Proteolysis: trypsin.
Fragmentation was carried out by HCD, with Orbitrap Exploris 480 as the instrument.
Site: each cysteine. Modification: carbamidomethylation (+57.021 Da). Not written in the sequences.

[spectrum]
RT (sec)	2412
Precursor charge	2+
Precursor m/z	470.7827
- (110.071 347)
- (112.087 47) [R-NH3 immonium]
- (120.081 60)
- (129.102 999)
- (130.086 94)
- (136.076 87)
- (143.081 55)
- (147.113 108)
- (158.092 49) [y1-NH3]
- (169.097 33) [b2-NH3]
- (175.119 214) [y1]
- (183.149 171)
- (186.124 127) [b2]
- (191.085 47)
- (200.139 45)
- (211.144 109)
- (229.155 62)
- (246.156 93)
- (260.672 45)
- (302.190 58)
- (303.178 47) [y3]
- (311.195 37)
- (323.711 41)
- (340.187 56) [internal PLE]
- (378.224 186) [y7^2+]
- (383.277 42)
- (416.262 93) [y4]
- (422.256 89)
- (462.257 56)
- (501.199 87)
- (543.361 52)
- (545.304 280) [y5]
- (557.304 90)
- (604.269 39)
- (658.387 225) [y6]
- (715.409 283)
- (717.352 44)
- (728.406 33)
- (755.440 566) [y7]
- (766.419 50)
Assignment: GKPLEIAGR, secure
Elemental formula: C41H73N13O12; Monoisotopic mass: 939.5502 Da; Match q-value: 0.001; Precursor neutral mass: 939.551 Da